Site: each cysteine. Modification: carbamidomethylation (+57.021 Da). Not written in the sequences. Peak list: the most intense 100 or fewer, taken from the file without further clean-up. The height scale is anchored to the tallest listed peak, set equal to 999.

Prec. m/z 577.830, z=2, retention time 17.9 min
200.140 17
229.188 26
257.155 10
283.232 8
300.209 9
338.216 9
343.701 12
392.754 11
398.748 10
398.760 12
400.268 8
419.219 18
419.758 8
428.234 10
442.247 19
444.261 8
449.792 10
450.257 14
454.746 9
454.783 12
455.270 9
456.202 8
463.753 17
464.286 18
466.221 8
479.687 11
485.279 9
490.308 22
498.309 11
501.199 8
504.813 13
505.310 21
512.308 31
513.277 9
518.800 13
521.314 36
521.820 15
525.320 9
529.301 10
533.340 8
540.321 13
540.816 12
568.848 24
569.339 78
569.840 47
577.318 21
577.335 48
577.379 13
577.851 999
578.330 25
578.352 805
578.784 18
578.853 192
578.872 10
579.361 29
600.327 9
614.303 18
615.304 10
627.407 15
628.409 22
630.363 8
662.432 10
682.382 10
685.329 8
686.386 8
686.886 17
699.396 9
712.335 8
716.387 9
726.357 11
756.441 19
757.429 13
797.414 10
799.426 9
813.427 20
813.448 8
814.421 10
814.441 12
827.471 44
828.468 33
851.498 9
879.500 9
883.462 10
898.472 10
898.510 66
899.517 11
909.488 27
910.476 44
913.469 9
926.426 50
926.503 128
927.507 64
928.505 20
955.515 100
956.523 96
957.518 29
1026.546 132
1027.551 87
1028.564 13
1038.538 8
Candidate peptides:
- KAGAAERELPL | almost certain
Molecular formula: C50H87N15O16
Calculated monoisotopic mass: 1153.6455 Da
Bonds covered: 8 of 10
Protein match: Gamma-enolase (ENO2, P09104)
Position in protein: 120-130
Measured neutral mass: 1153.645 Da
Peptide ends: one end was not made by the enzyme
Order not fixed by the main ion series: R7-E8, P10-L11
Ions assigned:
1026.546  y10+
926.503  b9+
955.515  y9+
956.523  y9+ isotope
1027.551  y10+ isotope
569.339  precursor-NH3++
898.510  y8+
927.507  b9+ isotope
569.840  precursor-NH3++ isotope
827.471  y7+
828.468  y7+ isotope
957.518  y9+ 2nd isotope
909.488  b9-NH3+
568.848  precursor-H2O++
813.427  b8+
928.505  b9+ 2nd isotope
756.441  y6+
463.753  b9++
200.140  b2+
627.407  y5+
1028.564  y10+ 2nd isotope
814.441  b8+ isotope
899.517  y8+ isotope
257.155  b3+
814.421  b8+ isotope
454.746  b9-H2O++

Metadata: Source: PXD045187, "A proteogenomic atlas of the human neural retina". The origin of the sample is Homo sapiens. The sample: material: neural retina; clinical group: healthy (no visual impairment). enzyme=chymotrypsin. Source instrument: timsTOF Pro 2.